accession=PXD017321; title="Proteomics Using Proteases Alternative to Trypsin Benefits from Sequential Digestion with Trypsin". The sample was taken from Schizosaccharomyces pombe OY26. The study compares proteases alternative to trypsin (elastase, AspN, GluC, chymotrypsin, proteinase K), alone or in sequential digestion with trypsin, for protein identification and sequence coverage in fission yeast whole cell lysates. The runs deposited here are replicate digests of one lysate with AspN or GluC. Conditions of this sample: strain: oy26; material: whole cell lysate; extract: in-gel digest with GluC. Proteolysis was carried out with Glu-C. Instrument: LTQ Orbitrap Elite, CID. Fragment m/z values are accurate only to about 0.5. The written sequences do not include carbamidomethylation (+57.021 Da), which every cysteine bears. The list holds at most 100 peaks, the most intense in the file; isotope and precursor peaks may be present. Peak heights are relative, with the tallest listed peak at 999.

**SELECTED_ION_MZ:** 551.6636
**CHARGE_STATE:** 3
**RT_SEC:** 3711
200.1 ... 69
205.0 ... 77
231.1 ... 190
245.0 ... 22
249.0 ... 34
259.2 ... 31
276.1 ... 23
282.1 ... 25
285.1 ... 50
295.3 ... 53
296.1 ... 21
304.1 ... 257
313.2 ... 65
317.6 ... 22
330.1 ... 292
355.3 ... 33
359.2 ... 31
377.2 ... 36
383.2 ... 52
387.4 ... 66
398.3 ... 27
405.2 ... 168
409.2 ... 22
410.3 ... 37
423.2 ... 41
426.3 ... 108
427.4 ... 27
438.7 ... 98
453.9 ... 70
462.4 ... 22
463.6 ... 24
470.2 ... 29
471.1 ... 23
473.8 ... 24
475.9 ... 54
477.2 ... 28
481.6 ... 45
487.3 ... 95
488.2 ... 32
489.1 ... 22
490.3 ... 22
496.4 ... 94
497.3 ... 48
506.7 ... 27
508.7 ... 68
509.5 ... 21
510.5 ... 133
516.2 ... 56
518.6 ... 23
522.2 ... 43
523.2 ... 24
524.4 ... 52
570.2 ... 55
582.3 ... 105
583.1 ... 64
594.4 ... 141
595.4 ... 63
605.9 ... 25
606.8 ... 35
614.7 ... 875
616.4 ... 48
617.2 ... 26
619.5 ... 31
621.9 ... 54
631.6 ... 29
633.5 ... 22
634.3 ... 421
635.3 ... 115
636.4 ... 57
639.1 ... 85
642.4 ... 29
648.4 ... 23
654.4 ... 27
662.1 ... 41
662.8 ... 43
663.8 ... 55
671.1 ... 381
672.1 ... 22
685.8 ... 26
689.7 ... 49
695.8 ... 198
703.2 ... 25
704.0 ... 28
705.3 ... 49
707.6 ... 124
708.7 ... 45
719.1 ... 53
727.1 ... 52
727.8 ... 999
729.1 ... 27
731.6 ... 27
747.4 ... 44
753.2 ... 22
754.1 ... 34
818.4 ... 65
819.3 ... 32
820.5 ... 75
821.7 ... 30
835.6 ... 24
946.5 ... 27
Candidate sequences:
#1 AKLLPAIKAIPNM(ox)KE, probability 99%
Modifications: oxidation on M13
Chemical formula: C75H133N19O20S
Mass error: -0.3 ppm
Explained intensity: 50%
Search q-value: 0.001
Organism: Schizosaccharomyces pombe
Termini: one end was not made by the enzyme
Order not fixed by the main ion series: A1-K2, P5-A6, P11-N12, K14-E15
What each peak is:
  200.1 b(2)
  276.1 y(2)
  313.2 b(3)
  405.2 y(3)-H2O
  423.2 y(3)
  426.3 b(4)
  427.4 b(4) M+1
  510.5 b(10)²⁺
  594.4 b(6)
  595.4 b(6) M+1
  614.7 y(11)²⁺
  634.3 y(5)
  635.3 y(5) M+1
  671.1 y(12)²⁺
  707.6 b(7)
  708.7 b(7) M+1
  727.8 y(13)²⁺
  747.4 y(6)
  818.4 y(7)
  819.3 y(7) M+1
  835.6 b(8)
  946.5 y(8)